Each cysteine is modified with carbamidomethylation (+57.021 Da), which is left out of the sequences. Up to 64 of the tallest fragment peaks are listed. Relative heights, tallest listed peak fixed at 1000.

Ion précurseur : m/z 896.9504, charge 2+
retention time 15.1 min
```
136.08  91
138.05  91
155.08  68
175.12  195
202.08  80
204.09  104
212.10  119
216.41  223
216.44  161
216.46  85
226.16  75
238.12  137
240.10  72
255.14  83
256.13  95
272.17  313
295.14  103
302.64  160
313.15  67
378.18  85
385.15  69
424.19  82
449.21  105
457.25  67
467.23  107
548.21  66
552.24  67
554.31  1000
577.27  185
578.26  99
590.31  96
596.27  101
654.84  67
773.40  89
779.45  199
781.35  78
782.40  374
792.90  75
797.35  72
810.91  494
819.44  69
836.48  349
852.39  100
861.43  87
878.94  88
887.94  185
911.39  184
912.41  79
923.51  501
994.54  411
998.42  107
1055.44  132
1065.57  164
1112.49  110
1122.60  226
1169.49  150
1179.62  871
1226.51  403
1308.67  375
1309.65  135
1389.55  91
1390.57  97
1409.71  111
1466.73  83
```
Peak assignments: 175.12 y1, 272.17 y2, 457.25 y4, 554.31 y5, 779.45 y7, 836.48 y8, 923.51 y9, 994.54 y10, 1065.57 y11, 1122.60 y12, 1179.62 y13, 590.31 y13++, 1308.67 y14, 654.84 y14++, 1409.71 y15, 1466.73 y16, 782.40 y17++, 810.91 y18++, 861.43 y19++, 255.14 y2-NH3, 819.44 y8-NH3, 773.40 y17-H2O++, 155.08 b2-H2O, 212.10 b3-H2O, 467.23 b6-H2O, 596.27 b7-H2O, 781.35 b10-H2O, 852.39 b11-H2O, 887.94 precursor-H2O++, 226.16 int. PK, 238.12 int. TGP-H2O, 256.13 int. TGP, 313.15 int. TGPG
Shortlist:
1) ATGPGTEGGAASGPKPGQPR: 99%
Modified residues: none
Matched intensity: 67%
Bond coverage: 17 of 19
Species: Echinococcus multilocularis
Residues whose order the peaks leave open: P14-K15, G17-Q18

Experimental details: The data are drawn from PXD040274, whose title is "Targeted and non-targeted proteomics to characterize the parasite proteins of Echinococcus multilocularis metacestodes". Sample from Echinococcus multilocularis. Sample details: material: metacestode vesicle tissue; method: nanoLC C18, Q Exactive, data-dependent label-free. The protein sample was treated with trypsin for digestion. Fragmentation technique: HCD.